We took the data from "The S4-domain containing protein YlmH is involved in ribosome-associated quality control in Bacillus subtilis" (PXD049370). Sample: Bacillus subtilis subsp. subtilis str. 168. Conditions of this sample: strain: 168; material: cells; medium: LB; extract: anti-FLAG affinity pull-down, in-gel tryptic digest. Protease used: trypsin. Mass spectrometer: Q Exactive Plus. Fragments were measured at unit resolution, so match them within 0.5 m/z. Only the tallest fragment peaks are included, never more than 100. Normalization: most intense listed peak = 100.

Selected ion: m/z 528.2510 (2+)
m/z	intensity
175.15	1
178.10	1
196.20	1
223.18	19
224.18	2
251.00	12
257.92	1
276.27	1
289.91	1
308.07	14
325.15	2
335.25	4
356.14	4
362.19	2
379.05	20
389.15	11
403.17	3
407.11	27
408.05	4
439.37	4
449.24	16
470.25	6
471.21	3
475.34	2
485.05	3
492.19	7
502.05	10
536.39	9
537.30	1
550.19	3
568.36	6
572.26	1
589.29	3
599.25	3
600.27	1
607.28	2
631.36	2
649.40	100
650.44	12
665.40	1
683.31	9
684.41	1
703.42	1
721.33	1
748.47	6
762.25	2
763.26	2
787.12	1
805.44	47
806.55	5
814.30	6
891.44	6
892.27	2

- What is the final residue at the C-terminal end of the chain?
  Arginine, R.

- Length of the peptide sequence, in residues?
  The peptide is 9 residues long.

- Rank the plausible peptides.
  SYGVLSNC(+57.02)R
Certainty: 0.99
Close rivals: none

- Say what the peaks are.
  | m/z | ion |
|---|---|
| 175.15 | y1 |
| 335.25 | y2 |
| 449.24 | y3 |
| 536.39 | y4 |
| 649.40 | y5 |
| 748.47 | y6 |
| 805.44 | y7 |
| 403.17 | y7^2+ |
| 251.00 | b2 |
| 308.07 | b3 |
| 407.11 | b4 |
| 607.28 | b6 |
| 631.36 | y5-H2O |
| 389.15 | b4-H2O |
| 589.29 | b6-H2O |
| 703.42 | b7-H2O |
| 223.18 | a2 |
| 408.05 | b4 M+1 |
| 537.30 | y4 M+1 |
| 650.44 | y5 M+1 |
| 806.55 | y7 M+1 |

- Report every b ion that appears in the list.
  b2, b3, b4 and b6.

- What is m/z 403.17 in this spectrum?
  The ion y7^2+ gives the peak at m/z 403.17; it corresponds to the last 7 residues (GVLSNCR), charge 2+.